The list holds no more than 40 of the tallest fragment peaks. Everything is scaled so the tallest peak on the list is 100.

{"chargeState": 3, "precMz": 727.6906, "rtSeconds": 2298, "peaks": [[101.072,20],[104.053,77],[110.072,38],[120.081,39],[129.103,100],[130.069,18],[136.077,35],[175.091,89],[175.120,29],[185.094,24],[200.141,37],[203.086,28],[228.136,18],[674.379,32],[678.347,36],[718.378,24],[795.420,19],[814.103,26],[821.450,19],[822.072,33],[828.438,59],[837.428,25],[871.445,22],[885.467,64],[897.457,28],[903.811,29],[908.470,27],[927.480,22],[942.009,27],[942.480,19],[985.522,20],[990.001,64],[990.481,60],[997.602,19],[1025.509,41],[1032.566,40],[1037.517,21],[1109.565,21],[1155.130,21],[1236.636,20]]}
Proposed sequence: MAGEDEIAKQAEAYAEDIVK
How sure: 0.90
Formula: C93H149N23O35S | Precursor error: +8.8 ppm | Matched intensity: 43% | Backbone bonds with an ion: 8 of 19 | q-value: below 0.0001 | Source protein: Archaeal/vacuolar-type H+-ATPase subunit H (DEACI_0853, A0A8S0W506) | Protein positions: 87-106 | Precursor neutral mass: 2180.050 Da
Fragment matches: Imm-Q (101.072); Imm-M (104.053); y1-H2O (129.103); Imm-Y (136.077); a2 (175.091); b2 (203.086); y6 (674.379); y13^2 (718.378); y7 (837.428); y8 (908.470); y18^2 (990.001); y19^2 (1025.509); y9 (1037.517); y11 (1236.636)

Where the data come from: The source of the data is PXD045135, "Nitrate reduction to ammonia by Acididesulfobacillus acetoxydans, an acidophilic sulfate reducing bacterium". The sample derives from Acididesulfobacillus acetoxydans. Recorded for this sample: strain: DSM 29876; material: cells; medium: anoxic basal medium with glycerol and yeast extract; time: mid-exponential phase; treatment: nitrate as electron acceptor (20 mM nitrate). Peptides were produced with trypsin as the protease. Run on Orbitrap Exploris 480, fragmented with HCD.